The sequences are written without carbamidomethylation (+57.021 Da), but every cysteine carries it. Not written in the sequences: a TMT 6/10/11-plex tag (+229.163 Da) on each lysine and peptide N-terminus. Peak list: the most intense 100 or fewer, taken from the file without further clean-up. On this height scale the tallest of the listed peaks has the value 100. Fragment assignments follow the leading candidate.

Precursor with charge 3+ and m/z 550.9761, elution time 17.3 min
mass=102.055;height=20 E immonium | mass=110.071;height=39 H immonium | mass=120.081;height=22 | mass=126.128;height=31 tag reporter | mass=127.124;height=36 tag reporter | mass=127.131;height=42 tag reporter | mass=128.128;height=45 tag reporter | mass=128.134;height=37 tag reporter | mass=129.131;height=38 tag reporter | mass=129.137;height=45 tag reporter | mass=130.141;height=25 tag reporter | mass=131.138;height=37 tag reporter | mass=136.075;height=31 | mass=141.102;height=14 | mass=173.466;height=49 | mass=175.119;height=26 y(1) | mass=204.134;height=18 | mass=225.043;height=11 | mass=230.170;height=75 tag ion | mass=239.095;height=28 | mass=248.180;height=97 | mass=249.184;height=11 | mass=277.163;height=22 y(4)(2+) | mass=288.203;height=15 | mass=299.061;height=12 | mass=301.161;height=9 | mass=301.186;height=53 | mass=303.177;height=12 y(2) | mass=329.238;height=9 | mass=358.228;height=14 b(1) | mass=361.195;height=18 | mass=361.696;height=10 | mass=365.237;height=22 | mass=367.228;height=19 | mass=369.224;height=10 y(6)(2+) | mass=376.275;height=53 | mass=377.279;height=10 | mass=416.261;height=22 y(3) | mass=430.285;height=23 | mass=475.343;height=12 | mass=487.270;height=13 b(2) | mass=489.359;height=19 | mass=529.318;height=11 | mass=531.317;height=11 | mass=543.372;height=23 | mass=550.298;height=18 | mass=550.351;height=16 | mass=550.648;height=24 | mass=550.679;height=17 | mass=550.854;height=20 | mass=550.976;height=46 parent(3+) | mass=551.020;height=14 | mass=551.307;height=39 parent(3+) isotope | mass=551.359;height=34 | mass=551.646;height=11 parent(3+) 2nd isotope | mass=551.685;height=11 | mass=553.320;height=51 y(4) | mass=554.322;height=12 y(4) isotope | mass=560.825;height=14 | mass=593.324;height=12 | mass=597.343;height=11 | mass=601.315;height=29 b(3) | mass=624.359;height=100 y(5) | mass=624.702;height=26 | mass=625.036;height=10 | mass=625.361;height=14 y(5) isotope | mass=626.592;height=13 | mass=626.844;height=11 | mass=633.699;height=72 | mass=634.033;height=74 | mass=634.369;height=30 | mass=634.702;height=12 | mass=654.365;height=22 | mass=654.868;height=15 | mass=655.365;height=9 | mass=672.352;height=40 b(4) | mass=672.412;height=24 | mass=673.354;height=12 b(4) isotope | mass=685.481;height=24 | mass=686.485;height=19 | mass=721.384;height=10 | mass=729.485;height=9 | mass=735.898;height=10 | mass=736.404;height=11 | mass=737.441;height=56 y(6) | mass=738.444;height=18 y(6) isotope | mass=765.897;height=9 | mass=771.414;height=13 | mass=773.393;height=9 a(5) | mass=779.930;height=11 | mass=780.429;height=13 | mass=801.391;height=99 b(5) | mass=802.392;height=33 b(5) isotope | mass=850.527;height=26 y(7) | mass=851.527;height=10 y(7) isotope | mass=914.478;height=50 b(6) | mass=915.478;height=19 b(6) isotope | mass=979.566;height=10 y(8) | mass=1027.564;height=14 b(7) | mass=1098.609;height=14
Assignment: QENAELLAHIQR, 0.99
Mods: only the fixed ones | Calculated monoisotopic mass: 1649.9052 Da | Precursor error: +0.8 ppm | Bond coverage: 11 of 11 | From protein: Spindle assembly checkpoint component MAD1 (CTHT_0036630, G0S7K4) | Position in protein: 559-570 | Protein's organism: Chaetomium thermophilum | Neutral mass: 1649.906 Da

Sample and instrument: Sample species: Thermochaetoides thermophila. Recorded for this sample: strain: CGMCC 3.17990; material: mycelium; medium: CCM medium; time: 3 days growth; temperature: 30, 50 and 55 °C mixed in one TMT set; fraction: 15. The sample was digested using trypsin. MS instrument: Q Exactive Plus | fragmentation: HCD.